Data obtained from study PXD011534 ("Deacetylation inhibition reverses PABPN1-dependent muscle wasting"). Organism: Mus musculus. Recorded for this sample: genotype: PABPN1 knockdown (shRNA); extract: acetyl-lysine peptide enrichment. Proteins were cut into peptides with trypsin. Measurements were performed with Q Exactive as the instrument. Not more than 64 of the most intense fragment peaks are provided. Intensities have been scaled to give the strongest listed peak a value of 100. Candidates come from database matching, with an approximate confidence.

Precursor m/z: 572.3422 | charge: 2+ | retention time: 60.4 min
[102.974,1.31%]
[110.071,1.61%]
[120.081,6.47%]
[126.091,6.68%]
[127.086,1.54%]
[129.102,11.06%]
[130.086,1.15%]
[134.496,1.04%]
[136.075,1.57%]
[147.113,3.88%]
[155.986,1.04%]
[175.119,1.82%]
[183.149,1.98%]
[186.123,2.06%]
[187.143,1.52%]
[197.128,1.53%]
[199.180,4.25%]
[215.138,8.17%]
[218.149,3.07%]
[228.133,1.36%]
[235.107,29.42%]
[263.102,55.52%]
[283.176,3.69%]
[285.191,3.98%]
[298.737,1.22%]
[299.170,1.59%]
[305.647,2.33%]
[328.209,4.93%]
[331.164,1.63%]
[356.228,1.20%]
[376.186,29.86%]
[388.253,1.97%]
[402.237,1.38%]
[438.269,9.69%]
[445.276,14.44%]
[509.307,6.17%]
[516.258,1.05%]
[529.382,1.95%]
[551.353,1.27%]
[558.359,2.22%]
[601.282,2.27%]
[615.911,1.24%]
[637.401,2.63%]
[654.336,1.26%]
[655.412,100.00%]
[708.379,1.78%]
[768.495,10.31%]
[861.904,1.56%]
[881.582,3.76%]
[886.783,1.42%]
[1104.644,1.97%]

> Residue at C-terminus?
Lysine, written K.

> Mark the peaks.
120.081	imm(F)
126.091	imm(K(ac)-NH3)
129.102	y1-H2O
130.086	y1-NH3
147.113	y1
218.149	y2
228.133	int. GK[Acetyl]
235.107	a2
263.102	b2
299.170	int. GK[Acetyl]A
328.209	y6++
376.186	b3
388.253	y3
438.269	int. PIGK[Acetyl]
445.276	y4
509.307	int. PIGK[Acetyl]A
558.359	y5
655.412	y6
768.495	y7
881.582	y8

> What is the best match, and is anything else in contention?
DFLIPIGK[Acetyl]AK
Estimated probability: 0.99

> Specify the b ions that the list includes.
b2 and b3.

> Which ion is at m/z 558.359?
m/z 558.359 is identified as y5, representing the last 5 residues (IGKAK), charge 1+.

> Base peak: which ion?
For m/z 655.412, the assignment is y6: the last 6 residues (PIGKAK), charge 1+.